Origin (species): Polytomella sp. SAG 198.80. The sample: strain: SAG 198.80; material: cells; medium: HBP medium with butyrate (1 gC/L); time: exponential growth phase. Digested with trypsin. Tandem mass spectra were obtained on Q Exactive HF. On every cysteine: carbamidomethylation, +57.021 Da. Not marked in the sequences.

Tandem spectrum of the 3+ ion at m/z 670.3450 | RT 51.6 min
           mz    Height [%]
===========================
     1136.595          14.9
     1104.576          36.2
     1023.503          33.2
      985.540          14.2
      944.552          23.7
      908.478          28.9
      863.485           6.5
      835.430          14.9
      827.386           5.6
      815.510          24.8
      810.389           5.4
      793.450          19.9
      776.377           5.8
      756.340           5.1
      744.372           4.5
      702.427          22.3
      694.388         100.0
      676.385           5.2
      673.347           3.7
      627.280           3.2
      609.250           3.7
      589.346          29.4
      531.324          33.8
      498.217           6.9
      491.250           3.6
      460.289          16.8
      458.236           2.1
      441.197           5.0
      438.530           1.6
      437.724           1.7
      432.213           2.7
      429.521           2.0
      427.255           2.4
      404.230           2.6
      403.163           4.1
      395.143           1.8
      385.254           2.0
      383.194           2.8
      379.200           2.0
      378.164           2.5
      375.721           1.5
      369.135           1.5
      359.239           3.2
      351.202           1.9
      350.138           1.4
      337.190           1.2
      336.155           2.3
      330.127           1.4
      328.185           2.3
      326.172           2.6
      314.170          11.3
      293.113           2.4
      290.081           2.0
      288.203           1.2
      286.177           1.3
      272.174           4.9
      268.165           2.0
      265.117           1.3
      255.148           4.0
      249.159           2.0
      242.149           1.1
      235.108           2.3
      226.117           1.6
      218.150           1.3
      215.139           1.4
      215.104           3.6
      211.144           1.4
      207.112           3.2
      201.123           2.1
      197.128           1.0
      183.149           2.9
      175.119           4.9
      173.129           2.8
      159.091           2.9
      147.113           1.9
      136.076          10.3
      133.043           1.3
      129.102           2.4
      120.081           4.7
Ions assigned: y1 175.119, y2 288.203, y3 359.239, y4 460.289, y5 531.324, y6 694.388, y7 793.450, y8 908.478, y9 1023.503, y10 1136.595, b2 215.104, b3 314.170, b4 427.255, b7 776.377, y6-H2O 676.385, a3 286.177, int. PL-CO 183.149, int. YA-CO 207.112, int. PL 211.144, int. YA 235.108, int. YE-CO 265.117, int. GPL 268.165, int. YE 293.113, int. PLD 326.172, int. DVL 328.185, int. DDV 330.127, int. YAT 336.155, int. DVY 378.164, int. GPLD 383.194, int. PLDD 441.197, int. DVLY 491.250, imm. Y 136.076
Possible identities:
#1 VDVLYEGPLDDVYATAIR [confident]
Formula: C91H141N21O30 | Monoisotopic mass: 2008.0153 Da | Precursor error: -1.1 ppm | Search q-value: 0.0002 | Residues the ladder does not order: V1-D2, Y5-G7